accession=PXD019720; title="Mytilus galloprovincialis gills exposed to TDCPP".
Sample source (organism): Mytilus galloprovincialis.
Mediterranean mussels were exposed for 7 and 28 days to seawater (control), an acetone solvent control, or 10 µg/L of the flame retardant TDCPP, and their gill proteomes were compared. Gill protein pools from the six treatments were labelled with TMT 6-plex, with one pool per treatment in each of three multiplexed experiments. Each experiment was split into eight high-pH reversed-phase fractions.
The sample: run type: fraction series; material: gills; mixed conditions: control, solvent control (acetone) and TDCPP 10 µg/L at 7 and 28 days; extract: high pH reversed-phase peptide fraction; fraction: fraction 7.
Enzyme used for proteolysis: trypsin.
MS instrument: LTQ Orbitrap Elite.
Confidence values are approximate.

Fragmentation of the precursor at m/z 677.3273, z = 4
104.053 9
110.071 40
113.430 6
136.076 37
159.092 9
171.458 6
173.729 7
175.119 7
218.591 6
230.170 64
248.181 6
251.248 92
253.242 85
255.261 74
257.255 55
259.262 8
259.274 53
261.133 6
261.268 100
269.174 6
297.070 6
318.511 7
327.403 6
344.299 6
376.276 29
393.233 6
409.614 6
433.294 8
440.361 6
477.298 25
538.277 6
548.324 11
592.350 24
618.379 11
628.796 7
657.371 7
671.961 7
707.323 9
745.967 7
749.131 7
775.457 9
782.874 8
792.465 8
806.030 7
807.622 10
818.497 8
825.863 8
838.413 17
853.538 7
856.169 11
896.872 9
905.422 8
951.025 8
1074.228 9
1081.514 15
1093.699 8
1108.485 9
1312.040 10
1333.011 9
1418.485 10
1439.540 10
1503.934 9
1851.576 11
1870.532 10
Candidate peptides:
- (+229.16)-YTTQDWGHSNSMNYSLSEK(+229.16)	fairly confident, 90%
Modified residues: a TMT 6/10/11-plex tag on the N-terminus and a TMT 6/10/11-plex tag on K19 | Formula: C112[13C]8H178N28[15N]2O39S | Mass error: +0.1 ppm | Matched intensity: 23% | Backbone bonds with an ion: 6 of 18 | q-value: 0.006 | Protein: Tektin (MGAL_10B037938, A0A8B6HQ37) | Protein positions: 88-106 | Observed mass: 2705.280 Da
Ion assignments:
104.053 9 imm M
110.071 40 imm H
113.430 6 unassigned
136.076 37 imm Y
159.092 9 imm W
171.458 6 unassigned
173.729 7 unassigned
175.119 7 unassigned
218.591 6 unassigned
230.170 64 intact tag
248.181 6 unassigned
251.248 92 unassigned
253.242 85 unassigned
255.261 74 unassigned
257.255 55 unassigned
259.262 8 unassigned
259.274 53 unassigned
261.133 6 unassigned
261.268 100 unassigned
269.174 6 unassigned
297.070 6 unassigned
318.511 7 unassigned
327.403 6 unassigned
344.299 6 unassigned
376.276 29 y1
393.233 6 b1
409.614 6 unassigned
433.294 8 unassigned
440.361 6 unassigned
477.298 25 unassigned
538.277 6 unassigned
548.324 11 unassigned
592.350 24 y3
618.379 11 unassigned
628.796 7 unassigned
657.371 7 unassigned
671.961 7 unassigned
707.323 9 unassigned
745.967 7 unassigned
749.131 7 unassigned
775.457 9 unassigned
782.874 8 unassigned
792.465 8 y5
806.030 7 unassigned
807.622 10 unassigned
818.497 8 unassigned
825.863 8 unassigned
838.413 17 b5
853.538 7 unassigned
856.169 11 unassigned
896.872 9 unassigned
905.422 8 unassigned
951.025 8 unassigned
1074.228 9 unassigned
1081.514 15 b7
1093.699 8 unassigned
1108.485 9 unassigned
1312.040 10 unassigned
1333.011 9 unassigned
1418.485 10 unassigned
1439.540 10 unassigned
1503.934 9 unassigned
1851.576 11 unassigned
1870.532 10 unassigned